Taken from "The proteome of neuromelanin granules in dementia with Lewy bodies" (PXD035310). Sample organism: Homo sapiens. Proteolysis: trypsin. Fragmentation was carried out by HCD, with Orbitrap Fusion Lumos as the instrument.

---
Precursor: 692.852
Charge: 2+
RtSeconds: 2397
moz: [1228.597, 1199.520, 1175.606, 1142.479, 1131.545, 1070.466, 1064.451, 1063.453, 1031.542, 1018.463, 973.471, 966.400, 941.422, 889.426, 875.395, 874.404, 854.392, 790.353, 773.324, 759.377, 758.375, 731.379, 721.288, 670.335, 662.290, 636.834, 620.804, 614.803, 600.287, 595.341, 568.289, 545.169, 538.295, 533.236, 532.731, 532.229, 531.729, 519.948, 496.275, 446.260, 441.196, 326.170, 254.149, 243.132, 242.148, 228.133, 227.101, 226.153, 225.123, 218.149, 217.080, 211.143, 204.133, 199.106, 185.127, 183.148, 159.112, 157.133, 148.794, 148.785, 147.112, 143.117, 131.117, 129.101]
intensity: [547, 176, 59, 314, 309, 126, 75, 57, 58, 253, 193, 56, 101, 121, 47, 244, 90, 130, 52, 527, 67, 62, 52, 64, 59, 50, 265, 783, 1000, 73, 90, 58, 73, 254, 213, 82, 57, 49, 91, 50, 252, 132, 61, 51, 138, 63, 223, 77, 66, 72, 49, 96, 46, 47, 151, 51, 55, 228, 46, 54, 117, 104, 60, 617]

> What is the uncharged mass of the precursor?
(m/z − 1.00728) × 2 = 1383.689 Da.

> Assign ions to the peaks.
614.803 (y11^2+), 129.101 (a1), 1228.597 (y11), 1131.545 (y10), 1018.463 (y9), 790.353 (y7), 889.426 (y8), 147.112 (y1), 496.275 (b4), 226.153 (a2), 595.341 (b5), 218.149 (y2), 254.149 (b2), 662.290 (y6), 773.324 (y7-NH3)

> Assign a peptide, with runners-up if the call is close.
#1 (+57.02)-VPLEVQEADEAK [85%]
#2 something else [15%]